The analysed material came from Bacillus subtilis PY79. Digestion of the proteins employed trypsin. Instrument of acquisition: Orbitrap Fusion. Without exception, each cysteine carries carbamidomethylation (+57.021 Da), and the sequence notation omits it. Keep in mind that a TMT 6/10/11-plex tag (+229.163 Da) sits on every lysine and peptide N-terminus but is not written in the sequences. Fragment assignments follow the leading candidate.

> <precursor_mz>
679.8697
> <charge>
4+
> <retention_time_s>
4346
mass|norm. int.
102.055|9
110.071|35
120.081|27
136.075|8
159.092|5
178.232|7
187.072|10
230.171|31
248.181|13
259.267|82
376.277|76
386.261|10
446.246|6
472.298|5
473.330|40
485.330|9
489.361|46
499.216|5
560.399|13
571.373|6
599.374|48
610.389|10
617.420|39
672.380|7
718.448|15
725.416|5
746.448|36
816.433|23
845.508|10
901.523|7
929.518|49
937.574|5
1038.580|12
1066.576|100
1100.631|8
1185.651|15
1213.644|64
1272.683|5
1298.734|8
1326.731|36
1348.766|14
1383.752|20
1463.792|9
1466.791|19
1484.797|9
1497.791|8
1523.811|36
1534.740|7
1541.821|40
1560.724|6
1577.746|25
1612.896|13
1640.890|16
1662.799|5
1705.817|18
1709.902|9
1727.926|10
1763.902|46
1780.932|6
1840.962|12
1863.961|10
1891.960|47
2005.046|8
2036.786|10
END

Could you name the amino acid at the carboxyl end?
Lysine, symbol K.

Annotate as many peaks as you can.
376.277 -> y1 +K, 489.361 -> y2 +L, 560.399 -> y3 +A, 617.420 -> y4 +G, 472.298 -> b2 +EL, 672.380 -> b4 +AE, 816.433 -> b6 +SG, 929.518 -> b7 +I, 1066.576 -> b8 +H, 1213.644 -> b9 +F, 1326.731 -> b10 +I, 1383.752 -> b11 +G, 1484.797 -> b12 +T, 1541.821 -> b13 +G, 1640.890 -> b14 +V, 1727.926 -> b15 +S, 1466.791 -> b12-H2O, 1523.811 -> b13-H2O, 1709.902 -> b15-H2O, 901.523 -> a7, 1038.580 -> a8, 1185.651 -> a9, 1298.734 -> a10, 1612.896 -> a14, 187.072 -> internal GE, 102.055 -> E immonium, 110.071 -> H immonium, 120.081 -> F immonium, 230.171 -> tag ion

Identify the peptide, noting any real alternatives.
1) ELAESGIHFIGTGVSGGEEGALK (99%)